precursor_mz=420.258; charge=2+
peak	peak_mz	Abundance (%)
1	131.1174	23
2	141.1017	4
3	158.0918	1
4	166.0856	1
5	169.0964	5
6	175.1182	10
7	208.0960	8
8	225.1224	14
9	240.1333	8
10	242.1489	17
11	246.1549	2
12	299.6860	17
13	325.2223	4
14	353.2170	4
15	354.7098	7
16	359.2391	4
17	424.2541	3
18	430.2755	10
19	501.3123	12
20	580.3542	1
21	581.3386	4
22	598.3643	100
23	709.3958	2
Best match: IQPAALAR
Probability correct: 0.99
Other candidates: -
Calculated monoisotopic mass: 838.5025 Da
Intensity explained: 83%
Assigned peaks: y1 at 175.1182 | y2 at 246.1549 | y3 at 359.2391 | y4 at 430.2755 | y5 at 501.3123 | y6 at 598.3643 | y6^2+ at 299.6860 | b2 at 242.1489 | y1-NH3 at 158.0918 | y6-NH3 at 581.3386 | y7-NH3 at 709.3958 | b2-NH3 at 225.1224 | int(PA-CO) at 141.1017 | int(PA) at 169.0964 | int(PAA) at 240.1333 | int(PAAL) at 353.2170 | int(PAALA) at 424.2541

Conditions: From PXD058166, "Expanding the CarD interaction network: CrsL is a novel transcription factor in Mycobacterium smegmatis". The sample derives from Mycolicibacterium smegmatis. The sample: material: cells; genotype: ApeB-FLAG; treatment: anhydrotetracycline induction; dose: 10 ng/mL anhydrotetracycline; time: stationary phase (24 h); medium: Middlebrook 7H9 with 0.2% glycerol and 0.05% Tween 80; extract: anti-FLAG immunoprecipitation eluate. Digestion enzyme: trypsin. Mass spectrometer Orbitrap Fusion Lumos, fragmentation HCD.